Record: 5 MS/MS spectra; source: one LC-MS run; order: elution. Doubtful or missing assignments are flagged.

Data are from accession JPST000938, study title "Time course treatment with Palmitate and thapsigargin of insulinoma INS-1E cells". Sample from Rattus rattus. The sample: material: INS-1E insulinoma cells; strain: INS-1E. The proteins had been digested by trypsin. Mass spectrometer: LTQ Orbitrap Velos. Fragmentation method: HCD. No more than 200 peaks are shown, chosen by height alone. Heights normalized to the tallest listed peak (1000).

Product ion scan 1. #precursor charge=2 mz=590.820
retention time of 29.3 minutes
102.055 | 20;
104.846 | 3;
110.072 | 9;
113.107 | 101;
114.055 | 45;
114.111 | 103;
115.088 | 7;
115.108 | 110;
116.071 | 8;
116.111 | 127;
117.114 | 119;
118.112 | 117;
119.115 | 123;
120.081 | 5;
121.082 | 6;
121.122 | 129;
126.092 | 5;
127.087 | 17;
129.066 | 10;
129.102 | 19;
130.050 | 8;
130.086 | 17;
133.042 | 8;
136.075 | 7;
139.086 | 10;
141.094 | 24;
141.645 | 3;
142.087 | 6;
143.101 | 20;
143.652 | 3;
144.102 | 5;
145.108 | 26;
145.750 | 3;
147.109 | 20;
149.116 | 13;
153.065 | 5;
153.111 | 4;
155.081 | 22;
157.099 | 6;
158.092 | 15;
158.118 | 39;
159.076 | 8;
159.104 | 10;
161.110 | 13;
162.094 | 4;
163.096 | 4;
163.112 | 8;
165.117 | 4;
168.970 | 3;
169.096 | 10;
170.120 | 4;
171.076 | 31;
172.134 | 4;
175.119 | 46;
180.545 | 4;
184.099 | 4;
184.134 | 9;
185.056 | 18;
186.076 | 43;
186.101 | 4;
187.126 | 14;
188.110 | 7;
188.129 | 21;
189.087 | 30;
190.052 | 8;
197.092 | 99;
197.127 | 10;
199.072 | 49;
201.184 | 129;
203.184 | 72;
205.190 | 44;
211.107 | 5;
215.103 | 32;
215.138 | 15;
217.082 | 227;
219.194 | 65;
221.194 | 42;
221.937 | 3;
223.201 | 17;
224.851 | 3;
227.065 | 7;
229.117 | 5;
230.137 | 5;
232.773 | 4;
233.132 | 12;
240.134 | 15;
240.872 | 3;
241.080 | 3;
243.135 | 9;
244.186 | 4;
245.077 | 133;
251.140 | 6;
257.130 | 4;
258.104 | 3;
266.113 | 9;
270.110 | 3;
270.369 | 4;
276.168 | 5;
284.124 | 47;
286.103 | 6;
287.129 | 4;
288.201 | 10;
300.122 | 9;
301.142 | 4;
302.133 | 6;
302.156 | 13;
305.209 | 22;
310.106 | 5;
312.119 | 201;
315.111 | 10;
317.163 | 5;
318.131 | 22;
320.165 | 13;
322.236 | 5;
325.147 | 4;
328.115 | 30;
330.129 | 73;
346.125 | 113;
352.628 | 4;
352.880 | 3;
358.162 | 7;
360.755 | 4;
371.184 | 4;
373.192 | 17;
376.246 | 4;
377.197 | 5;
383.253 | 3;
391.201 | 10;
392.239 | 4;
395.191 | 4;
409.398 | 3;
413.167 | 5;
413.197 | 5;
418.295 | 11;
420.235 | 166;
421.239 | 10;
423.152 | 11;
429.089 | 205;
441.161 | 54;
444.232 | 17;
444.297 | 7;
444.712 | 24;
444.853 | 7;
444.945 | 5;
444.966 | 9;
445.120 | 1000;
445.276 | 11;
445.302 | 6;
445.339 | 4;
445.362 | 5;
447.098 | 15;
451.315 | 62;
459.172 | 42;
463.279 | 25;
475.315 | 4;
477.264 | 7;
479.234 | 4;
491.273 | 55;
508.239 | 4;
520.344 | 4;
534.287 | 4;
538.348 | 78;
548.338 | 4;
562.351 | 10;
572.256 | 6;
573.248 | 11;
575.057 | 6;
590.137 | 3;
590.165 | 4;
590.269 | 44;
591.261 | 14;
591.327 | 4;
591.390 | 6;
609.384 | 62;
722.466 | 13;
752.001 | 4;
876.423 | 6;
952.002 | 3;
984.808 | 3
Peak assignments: y1 +K[+304.2054] at 451.315 | y2 +S at 538.348 | y3 +A at 609.384 | y4 +L at 722.466 | y7(2+) +TDE at 534.287 | b2 +[+42.0106]-AT at 215.103 | b3 +D at 330.129 | b4 +E at 459.172 | b5 +L at 572.256 | y2-H2O at 520.344 | b2-H2O at 197.092 | b3-H2O at 312.119 | b4-H2O at 441.161 | a3 at 302.133 | imm E at 102.055 | intact tag at 305.209 | reporter ion at 113.107 | reporter ion at 114.111 | reporter ion at 115.108 | reporter ion at 116.111 | reporter ion at 117.114 | reporter ion at 118.112 | reporter ion at 119.115 | reporter ion at 121.122
First choice: [+42.0106]-ATDELASK[+304.2054] (confidence 99%)
Observed mass: 1179.625 Da

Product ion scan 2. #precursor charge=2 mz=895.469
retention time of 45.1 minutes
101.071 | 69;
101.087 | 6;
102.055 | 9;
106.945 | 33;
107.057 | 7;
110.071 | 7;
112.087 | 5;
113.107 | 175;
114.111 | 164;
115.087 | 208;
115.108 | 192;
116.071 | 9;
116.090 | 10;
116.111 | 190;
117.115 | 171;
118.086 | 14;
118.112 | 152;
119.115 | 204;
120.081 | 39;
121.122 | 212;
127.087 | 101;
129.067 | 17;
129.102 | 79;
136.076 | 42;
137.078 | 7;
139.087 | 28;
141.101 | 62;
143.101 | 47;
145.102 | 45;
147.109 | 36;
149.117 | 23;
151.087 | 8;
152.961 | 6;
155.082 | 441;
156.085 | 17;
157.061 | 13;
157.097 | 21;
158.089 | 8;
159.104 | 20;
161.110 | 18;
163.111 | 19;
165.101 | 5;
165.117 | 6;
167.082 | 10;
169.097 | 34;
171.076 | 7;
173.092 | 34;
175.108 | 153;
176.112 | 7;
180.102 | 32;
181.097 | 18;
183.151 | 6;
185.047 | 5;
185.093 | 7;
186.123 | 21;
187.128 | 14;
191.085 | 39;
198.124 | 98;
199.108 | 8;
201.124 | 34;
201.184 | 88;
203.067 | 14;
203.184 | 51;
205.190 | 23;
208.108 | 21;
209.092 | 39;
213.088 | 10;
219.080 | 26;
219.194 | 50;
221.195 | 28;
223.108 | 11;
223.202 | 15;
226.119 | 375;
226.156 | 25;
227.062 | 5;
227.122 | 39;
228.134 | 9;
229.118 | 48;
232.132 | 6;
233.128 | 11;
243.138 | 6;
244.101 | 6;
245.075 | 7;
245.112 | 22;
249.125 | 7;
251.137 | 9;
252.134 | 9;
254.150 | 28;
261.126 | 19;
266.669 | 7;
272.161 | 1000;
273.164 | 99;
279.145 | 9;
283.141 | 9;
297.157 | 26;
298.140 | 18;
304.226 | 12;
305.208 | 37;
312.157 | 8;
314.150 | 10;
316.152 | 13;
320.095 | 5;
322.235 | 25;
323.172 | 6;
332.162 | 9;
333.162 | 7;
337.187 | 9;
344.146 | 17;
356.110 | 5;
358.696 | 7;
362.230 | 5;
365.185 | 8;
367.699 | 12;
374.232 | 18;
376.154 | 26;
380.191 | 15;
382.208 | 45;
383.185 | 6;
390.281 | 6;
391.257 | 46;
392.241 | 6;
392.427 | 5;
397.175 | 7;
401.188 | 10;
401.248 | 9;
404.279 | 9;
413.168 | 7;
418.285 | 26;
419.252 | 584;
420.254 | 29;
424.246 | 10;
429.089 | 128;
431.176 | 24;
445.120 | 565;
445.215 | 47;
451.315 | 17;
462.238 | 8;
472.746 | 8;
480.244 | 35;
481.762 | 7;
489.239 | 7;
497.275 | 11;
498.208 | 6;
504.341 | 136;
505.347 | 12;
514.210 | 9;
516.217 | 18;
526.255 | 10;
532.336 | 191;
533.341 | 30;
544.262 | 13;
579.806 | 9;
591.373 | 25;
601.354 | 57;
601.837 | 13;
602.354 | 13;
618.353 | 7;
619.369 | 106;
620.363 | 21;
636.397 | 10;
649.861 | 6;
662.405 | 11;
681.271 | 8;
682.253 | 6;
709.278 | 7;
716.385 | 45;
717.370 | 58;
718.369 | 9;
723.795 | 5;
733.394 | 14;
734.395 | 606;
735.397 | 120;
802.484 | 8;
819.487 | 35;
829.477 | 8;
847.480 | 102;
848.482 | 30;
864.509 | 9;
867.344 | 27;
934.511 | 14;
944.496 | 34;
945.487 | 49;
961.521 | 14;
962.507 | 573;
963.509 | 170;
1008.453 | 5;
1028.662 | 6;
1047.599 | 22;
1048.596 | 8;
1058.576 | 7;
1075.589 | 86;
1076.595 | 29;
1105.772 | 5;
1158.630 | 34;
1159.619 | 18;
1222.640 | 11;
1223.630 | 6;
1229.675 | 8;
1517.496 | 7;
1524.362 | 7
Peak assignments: y2 +GV at 175.108 | y3 +P at 272.161 | y5 +PQ at 497.275 | b1 +[+304.2054]-N at 419.252 | b2 +L at 532.336 | b3 +S at 619.369 | b4 +D at 734.395 | b5 +I at 847.480 | b6 +D at 962.507 | b7 +L at 1075.589 | b8 +M[+15.9949] at 1222.640 | y2-H2O at 157.097 | y3-H2O at 254.150 | y4-H2O at 382.208 | y4-NH3 at 383.185 | y5-NH3 at 480.244 | b3-H2O at 601.354 | b4-H2O at 716.385 | b4-NH3 at 717.370 | b5-H2O at 829.477 | b6-H2O at 944.496 | b6-NH3 at 945.487 | b7-NH3 at 1058.576 | b8-CH4SO at 1158.630 | b9-CH4SO at 1229.675 | a1 at 391.257 | a2 at 504.341 | a3 at 591.373 | a5 at 819.487 | a6 at 934.511 | a7 at 1047.599 | internal-PG-CO at 127.087 | internal-AP-CO at 141.101 | internal-PG at 155.082 | internal-AP at 169.097 | internal-M[+15.9949]A-CO at 191.085 | internal-PQ-CO at 198.124 | internal-LS at 201.124 | internal-SD at 203.067 | internal-M[+15.9949]A at 219.080 | internal-PQ at 226.119 | internal-DI at 229.118 | internal-LM[+15.9949]-CO at 233.128 | internal-LM[+15.9949] at 261.126 | internal-QPG at 283.141 | internal-APQ at 297.157 | internal-LSD-H2O at 298.140 | internal-LSD at 316.152 | internal-PQP at 323.172 | internal-LM[+15.9949]A at 332.162 | internal-DID at 344.146 | internal-DLM[+15.9949] at 376.154 | internal-PQPG at 380.191 | internal-SDID at 431.176 | internal-IDLM[+15.9949] at 489.239 | imm Q at 101.071 | intact tag at 305.208 | reporter ion at 113.107 | reporter ion at 114.111 | reporter ion at 115.108 | reporter ion at 116.111 | reporter ion at 117.115 | reporter ion at 118.112 | reporter ion at 119.115 | reporter ion at 121.122 | internal-PG M+1 at 156.085 | y2 M+1 at 176.112 | internal-PQ M+1 at 227.122 | y3 M+1 at 273.164 | b1 M+1 at 420.254 | a2 M+1 at 505.347 | b2 M+1 at 533.341 | b3-H2O M+1 at 602.354 | b3 M+1 at 620.363 | b4-NH3 M+1 at 718.369 | b4 M+1 at 735.397 | b5 M+1 at 848.482 | b6 M+1 at 963.509 | a7 M+1 at 1048.596 | b7 M+1 at 1076.595 | b8-CH4SO M+1 at 1159.619 | b8 M+1 at 1223.630
First choice: [+304.2054]-NLSDIDLM[+15.9949]APQPGV (confidence 99%)
Observed mass: 1788.923 Da

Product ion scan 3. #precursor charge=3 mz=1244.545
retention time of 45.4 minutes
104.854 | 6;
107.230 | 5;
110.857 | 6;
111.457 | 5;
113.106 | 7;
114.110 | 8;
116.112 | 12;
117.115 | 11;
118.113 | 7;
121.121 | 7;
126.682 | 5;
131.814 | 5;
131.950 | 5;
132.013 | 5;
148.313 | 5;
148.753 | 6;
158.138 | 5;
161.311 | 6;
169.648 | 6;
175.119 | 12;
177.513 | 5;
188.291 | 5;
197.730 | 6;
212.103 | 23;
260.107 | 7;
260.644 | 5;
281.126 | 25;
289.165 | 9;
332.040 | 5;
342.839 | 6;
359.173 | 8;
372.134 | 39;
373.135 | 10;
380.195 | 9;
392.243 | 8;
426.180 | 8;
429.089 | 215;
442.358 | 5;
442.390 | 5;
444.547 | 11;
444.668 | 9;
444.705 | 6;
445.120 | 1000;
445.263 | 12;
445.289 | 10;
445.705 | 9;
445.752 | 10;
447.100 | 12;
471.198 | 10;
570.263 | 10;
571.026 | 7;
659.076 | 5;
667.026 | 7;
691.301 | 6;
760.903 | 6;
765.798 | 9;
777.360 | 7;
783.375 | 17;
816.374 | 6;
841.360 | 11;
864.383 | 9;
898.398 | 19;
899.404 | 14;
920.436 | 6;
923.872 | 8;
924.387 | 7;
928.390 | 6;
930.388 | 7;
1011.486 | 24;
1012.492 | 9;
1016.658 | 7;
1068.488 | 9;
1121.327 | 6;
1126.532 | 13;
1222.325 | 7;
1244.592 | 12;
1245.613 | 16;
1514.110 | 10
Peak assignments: y1 +R at 175.119 | y2 +N at 289.165 | y6 at 841.360 | y7 +S at 928.390 | b1 +[+304.2054]-S at 392.243 | b4 +EFD at 783.375 | b5 +D at 898.398 | b6 +I at 1011.486 | b7 +D at 1126.532 | y6-CH4SO at 777.360 | y7-CH4SO at 864.383 | y9-CH4SO at 1068.488 | reporter ion at 113.106 | reporter ion at 114.110 | reporter ion at 116.112 | reporter ion at 117.115 | reporter ion at 118.113 | reporter ion at 121.121 | b5 M+1 at 899.404 | b6 M+1 at 1012.492
First choice: [+304.2054]-SEFDDIDM[+15.9949]SNPNC[+57.0215]VVIADAGEGFSYQNM[+15.9949]NR (confidence 60%) or something unlisted (confidence 40%)
Observed mass: 3730.613 Da

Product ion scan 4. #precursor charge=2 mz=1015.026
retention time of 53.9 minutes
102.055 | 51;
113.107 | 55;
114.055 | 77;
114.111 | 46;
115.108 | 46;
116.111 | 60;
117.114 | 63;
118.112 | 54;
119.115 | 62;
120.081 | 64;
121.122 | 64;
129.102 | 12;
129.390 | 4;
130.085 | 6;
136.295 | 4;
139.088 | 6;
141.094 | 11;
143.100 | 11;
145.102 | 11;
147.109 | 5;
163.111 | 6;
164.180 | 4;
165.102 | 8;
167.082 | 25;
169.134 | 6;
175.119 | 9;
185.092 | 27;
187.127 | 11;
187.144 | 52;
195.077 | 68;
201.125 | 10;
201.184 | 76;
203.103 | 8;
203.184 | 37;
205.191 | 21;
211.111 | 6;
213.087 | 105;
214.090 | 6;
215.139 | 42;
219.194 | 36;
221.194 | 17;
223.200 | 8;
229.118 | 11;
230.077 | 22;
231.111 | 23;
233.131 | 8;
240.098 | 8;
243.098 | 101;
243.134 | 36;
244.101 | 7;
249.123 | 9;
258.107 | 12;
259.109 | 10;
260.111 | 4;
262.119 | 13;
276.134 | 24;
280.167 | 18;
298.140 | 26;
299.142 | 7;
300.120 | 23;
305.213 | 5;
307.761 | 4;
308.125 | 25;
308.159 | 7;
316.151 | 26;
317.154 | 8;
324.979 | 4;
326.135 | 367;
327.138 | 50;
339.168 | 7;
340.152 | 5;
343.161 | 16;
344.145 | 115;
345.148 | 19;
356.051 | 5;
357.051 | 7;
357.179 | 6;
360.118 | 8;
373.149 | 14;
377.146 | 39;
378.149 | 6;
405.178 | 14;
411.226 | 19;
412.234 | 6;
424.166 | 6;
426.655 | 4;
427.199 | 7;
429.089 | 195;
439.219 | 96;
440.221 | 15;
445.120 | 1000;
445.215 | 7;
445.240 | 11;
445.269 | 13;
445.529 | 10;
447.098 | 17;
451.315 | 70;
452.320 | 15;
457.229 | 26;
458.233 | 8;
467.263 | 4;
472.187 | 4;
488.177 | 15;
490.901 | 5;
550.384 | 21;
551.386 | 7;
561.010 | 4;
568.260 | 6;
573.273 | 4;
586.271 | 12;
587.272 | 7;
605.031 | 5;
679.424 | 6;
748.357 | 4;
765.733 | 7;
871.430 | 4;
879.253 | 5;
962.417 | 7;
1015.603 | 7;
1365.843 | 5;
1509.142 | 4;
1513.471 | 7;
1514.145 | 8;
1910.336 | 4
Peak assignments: y1 +K[+304.2054] at 451.315 | y2 +V at 550.384 | y3 +E at 679.424 | b2 +[+42.0106]-AE at 243.098 | b3 +T at 344.145 | b4 +L at 457.229 | b5 +E at 586.271 | b8 +FND at 962.417 | b3-H2O at 326.135 | b4-H2O at 439.219 | b5-H2O at 568.260 | a3 at 316.151 | internal-QEV-H2O at 339.168 | internal-NDI at 343.161 | internal-QEV at 357.179 | internal-FND at 377.146 | internal-FQE at 405.178 | imm E at 102.055 | intact tag at 305.213 | reporter ion at 113.107 | reporter ion at 114.111 | reporter ion at 115.108 | reporter ion at 116.111 | reporter ion at 117.114 | reporter ion at 118.112 | reporter ion at 119.115 | reporter ion at 121.122 | b2 M+1 at 244.101 | a3 M+1 at 317.154 | b3-H2O M+1 at 327.138 | b3 M+1 at 345.148 | internal-FND M+1 at 378.149 | b4-H2O M+1 at 440.221 | y1 M+1 at 452.320 | b4 M+1 at 458.233 | y2 M+1 at 551.386 | b5 M+1 at 587.272
First choice: [+42.0106]-AETLEFNDIFQEVK[+304.2054] (confidence 90%)
Observed mass: 2028.037 Da

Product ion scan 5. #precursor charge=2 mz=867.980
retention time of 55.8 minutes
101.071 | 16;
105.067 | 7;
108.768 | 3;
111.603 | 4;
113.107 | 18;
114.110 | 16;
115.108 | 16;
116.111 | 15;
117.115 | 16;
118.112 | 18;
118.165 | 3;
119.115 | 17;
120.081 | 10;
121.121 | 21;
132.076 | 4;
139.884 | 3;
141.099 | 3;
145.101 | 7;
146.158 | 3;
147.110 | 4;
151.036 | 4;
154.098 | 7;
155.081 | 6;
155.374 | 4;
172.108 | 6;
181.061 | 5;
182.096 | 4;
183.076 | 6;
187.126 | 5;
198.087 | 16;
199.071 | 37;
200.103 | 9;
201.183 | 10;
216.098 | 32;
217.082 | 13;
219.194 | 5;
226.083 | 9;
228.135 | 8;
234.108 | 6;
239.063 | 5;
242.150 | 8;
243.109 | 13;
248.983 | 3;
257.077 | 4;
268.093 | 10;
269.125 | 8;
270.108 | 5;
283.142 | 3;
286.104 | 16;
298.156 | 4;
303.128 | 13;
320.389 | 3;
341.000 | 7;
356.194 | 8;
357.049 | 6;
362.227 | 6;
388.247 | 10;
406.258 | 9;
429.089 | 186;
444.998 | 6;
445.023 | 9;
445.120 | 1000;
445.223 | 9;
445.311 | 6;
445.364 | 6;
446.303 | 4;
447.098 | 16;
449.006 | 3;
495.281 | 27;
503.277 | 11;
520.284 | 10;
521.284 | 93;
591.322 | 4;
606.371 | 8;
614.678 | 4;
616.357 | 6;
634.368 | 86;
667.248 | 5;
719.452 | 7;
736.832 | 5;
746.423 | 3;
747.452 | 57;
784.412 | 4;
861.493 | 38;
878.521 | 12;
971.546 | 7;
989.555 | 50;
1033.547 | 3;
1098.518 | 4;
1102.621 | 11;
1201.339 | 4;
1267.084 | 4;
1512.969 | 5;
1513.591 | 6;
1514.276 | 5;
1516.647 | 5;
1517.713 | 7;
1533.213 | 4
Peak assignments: y2 +QS at 234.108 | b1 +[+304.2054]-T at 406.258 | b2 +D at 521.284 | b3 +L at 634.368 | b4 +L at 747.452 | b5 +N at 861.493 | b6 +Q at 989.555 | y2-H2O at 216.098 | y2-NH3 at 217.082 | y3-H2O at 303.128 | b2-H2O at 503.277 | b3-H2O at 616.357 | b6-H2O at 971.546 | a3 at 606.371 | a4 at 719.452 | internal-LNQ at 356.194 | imm Q at 101.071 | reporter ion at 113.107 | reporter ion at 114.110 | reporter ion at 115.108 | reporter ion at 116.111 | reporter ion at 117.115 | reporter ion at 118.112 | reporter ion at 119.115 | reporter ion at 121.121
First choice: [+304.2054]-TDLLNQLIQASQS (confidence 99%)
Observed mass: 1733.945 Da